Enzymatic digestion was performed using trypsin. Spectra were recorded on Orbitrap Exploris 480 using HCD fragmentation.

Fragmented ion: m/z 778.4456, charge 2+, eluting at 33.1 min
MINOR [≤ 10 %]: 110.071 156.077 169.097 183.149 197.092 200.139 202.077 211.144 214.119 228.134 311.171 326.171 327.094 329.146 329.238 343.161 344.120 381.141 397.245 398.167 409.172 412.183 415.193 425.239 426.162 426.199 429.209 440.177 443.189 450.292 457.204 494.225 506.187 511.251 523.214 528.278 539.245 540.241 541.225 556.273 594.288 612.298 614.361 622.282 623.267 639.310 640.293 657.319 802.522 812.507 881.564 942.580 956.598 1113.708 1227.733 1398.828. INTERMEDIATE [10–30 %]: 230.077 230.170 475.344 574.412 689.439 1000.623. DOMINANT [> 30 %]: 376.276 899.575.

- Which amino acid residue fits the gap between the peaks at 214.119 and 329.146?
  The distance between the peaks is 115.027, which fits the residue mass of aspartate (D), 115.027.

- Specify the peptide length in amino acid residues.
  Number of residues: 12.

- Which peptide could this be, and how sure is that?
  * VNDNLTPLDVVK[TMT6plex] | almost certain, 99%

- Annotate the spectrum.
  183.149 PL-CO internal | 197.092 b2-NH3 | 200.139 NL-CO internal | 211.144 PL internal | 214.119 b2 | 228.134 NL internal | 230.077 ND internal | 230.170 whole tag | 326.171 PLD internal | 329.146 b3 | 343.161 DNL internal | 344.120 NDN internal | 376.276 y1 | 415.193 a4 | 425.239 PLDV internal | 426.162 b4-NH3 | 443.189 b4 | 450.292 y6++ | 457.204 NDNL internal | 475.344 y2 | 528.278 a5 | 539.245 b5-NH3 | 556.273 b5 | 574.412 y3 | 639.310 b6-H2O | 640.293 b6-NH3 | 657.319 b6 | 689.439 y4 | 802.522 y5 | 881.564 y6-H2O | 899.575 y6 | 1000.623 y7 | 1113.708 y8

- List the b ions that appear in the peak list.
  b2, b3, b4, b5 and b6.

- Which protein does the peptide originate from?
  Phosphoglucosamine mutase (glmM, A0AAD1DVL6, Chryseobacterium indologenes), residues 18 to 29 (not unique: other genes encoding it, 3).